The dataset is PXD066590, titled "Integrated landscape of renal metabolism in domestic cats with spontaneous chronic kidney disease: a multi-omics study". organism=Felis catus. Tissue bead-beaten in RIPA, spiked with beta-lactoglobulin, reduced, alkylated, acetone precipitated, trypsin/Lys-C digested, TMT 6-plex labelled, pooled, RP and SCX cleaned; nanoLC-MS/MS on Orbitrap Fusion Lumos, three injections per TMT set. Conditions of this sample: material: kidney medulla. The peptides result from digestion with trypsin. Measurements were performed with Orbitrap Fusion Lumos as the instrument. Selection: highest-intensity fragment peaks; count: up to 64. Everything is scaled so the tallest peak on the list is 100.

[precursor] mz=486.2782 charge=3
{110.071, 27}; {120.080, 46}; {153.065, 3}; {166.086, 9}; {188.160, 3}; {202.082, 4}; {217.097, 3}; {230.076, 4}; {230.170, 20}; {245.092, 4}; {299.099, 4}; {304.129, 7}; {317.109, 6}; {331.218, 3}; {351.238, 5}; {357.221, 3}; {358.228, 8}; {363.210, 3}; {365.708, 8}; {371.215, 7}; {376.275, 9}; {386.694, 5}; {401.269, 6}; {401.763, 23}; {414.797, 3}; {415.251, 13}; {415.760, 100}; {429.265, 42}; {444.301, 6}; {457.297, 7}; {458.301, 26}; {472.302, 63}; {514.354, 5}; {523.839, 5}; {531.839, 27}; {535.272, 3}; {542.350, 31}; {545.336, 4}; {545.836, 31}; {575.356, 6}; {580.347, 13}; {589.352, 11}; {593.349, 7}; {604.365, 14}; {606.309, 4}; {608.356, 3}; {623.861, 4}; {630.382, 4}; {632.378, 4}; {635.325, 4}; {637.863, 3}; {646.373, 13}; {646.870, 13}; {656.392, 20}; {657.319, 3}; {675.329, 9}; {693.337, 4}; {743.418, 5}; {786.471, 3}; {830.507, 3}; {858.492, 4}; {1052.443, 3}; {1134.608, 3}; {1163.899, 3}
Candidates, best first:
  [+229.1629]-K[+229.1629]NELFSNF	firm, 99%
Elemental formula: C62[13C]8H107N13[15N]2O18
Mass error: +0.0 ppm
Bond coverage: 6 of 7
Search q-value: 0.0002
Residues whose order the peaks leave open: K1-N2
Ion assignments: 166.086 y1 +F; 351.238 b2++ +[+229.1629]-K[+229.1629]N; 830.507 b3 +E; 415.760 b3++; 472.302 b4++ +L; 545.836 b5++ +F; 589.352 b6++ +S; 646.373 b7++ +N; 580.347 b6-H2O++; 637.863 b7-NH3++; 120.080 imm(F); 230.170 cleaved tag; 646.870 b7++ iso1